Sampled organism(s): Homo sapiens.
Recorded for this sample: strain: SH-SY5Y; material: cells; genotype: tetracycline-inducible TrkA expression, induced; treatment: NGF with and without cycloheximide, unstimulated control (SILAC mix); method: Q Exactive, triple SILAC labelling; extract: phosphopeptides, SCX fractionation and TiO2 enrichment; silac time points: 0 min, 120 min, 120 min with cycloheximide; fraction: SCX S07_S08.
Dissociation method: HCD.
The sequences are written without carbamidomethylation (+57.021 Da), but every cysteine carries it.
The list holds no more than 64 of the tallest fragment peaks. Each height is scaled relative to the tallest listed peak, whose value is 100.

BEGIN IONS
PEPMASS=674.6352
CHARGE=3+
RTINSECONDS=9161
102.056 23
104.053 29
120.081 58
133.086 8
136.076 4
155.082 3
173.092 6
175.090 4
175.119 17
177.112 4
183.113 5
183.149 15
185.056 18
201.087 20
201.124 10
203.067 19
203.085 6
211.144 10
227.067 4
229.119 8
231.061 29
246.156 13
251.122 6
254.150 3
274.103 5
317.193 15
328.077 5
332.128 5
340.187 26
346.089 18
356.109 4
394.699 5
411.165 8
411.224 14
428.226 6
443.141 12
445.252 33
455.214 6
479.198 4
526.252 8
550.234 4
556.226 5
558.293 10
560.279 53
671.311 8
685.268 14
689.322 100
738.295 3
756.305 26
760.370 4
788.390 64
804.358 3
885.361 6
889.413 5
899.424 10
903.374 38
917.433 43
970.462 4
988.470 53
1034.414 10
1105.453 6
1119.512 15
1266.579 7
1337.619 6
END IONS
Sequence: DDDPLEAFMAEVEDQAAR [0.99]
Modified residues: none | Precursor error: +7.6 ppm | Explained intensity: 90% | Cleavages seen: 16 of 17 | Protein: ATP-dependent RNA helicase DDX42 (DDX42, Q86XP3) | Residues: 112-129 | Measured neutral mass: 2020.884 Da | Order taken from the database: none
Labelled peaks: imm E (102.056) | imm M (104.053) | imm F (120.081) | int. EA-CO (173.092) | int. MA-CO (175.090) | y1 (175.119) | int. PL-CO (183.149) | int. EA (201.087) | int. EV-CO (201.124) | a2 (203.067) | int. MA (203.085) | int. PL (211.144) | int. EV (229.119) | b2 (231.061) | y2 (246.156) | y3 (317.193) | b3-H2O (328.077) | int. MAE (332.128) | int. PLE (340.187) | b3 (346.089) | y7²⁺ (394.699) | int. PLEA (411.224) | y4-NH3 (428.226) | b4 (443.141) | y4 (445.252) | int. DPLE (455.214) | int. EAFM (479.198) | b5 (556.226) | int. PLEAF (558.293) | y5 (560.279) | y6-H2O (671.311) | b6 (685.268) | y6 (689.322) | b7-H2O (738.295) | b7 (756.305) | y7 (788.390) | b8-H2O (885.361) | y8-H2O (899.424) | b8 (903.374) | y8 (917.433) | y9-H2O (970.462) | y9 (988.470) | b9 (1034.414) | b10 (1105.453) | y10 (1119.512) | y11 (1266.579) | y12 (1337.619)